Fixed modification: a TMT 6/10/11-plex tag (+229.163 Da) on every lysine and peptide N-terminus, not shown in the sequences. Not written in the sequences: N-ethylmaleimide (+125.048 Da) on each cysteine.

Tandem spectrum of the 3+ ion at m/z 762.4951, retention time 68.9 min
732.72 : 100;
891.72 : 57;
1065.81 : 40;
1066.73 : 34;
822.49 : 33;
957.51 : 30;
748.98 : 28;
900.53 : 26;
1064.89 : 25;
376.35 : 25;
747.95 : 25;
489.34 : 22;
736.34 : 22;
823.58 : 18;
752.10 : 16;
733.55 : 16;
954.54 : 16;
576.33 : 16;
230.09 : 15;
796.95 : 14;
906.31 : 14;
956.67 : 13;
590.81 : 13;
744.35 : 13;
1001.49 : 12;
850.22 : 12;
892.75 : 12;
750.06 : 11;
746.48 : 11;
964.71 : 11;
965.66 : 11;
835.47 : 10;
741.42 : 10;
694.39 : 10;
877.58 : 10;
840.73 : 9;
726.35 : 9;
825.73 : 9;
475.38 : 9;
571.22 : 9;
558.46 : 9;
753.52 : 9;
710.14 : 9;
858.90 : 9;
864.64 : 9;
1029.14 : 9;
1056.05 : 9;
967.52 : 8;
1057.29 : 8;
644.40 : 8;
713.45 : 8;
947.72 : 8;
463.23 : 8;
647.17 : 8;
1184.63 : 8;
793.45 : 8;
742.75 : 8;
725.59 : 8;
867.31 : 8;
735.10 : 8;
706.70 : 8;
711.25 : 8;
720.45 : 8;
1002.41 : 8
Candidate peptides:
#1 YTSIVTLVKPHLVK	0.99
Mods: only the fixed ones; Chemical formula: C100[13C]12H188N21[15N]3O25; Calculated mass: 2284.4491 Da; Precursor mass error: +6.3 ppm; Share of listed intensity explained: 25%; Cleavages seen: 6 of 13; Organism: Mus musculus; Precursor neutral mass: 2284.463 Da
Fragment ions:
376.35	y1
475.38	y2
694.39	b4
725.59	y4
732.72	b9²⁺
793.45	b5
796.95	y10²⁺
822.49	y5
823.58	y5 M+1
840.73	b11-H2O²⁺
906.31	b12²⁺

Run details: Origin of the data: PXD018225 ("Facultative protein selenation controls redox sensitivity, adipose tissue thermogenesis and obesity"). The biological material was derived from Mus musculus. Proteolytic enzyme: trypsin. MS instrument: LTQ Orbitrap Velos | fragmentation: CID. Fragments were measured at unit resolution, so match them within 0.5 m/z.